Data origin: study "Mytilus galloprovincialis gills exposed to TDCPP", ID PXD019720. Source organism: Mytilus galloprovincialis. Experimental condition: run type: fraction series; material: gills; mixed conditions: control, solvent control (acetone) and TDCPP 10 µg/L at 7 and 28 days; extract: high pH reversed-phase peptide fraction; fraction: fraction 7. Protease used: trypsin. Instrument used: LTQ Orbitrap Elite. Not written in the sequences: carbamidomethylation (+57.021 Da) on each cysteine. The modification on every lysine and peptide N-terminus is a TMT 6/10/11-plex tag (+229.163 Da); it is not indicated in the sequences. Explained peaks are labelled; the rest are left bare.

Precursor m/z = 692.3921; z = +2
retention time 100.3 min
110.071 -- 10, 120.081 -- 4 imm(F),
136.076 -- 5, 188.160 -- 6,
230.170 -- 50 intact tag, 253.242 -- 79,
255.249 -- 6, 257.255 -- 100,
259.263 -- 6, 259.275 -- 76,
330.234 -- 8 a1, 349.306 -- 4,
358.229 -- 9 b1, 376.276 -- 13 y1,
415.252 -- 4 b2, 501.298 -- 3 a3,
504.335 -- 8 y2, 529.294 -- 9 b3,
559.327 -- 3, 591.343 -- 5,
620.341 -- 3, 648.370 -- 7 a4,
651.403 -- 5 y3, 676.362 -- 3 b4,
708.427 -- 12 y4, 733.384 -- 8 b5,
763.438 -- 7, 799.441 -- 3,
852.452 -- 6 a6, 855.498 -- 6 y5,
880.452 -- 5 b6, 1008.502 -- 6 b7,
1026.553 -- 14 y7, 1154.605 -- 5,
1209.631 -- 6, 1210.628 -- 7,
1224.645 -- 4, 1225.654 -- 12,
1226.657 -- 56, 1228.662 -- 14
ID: QGNFGFQK
Match confidence: 99%
Competing matches: n/a
Mods: only the fixed ones | Formula: C58[13C]8H100N14[15N]2O16 | Monoisotopic mass: 1382.7712 Da | Bonds covered: 7 of 7 | Protein: Eukaryotic translation initiation factor 3 subunit C (MGAL_10B020145, A0A8B6D4L3) | Position in protein: 835-842 | Order not shown by the fragments: none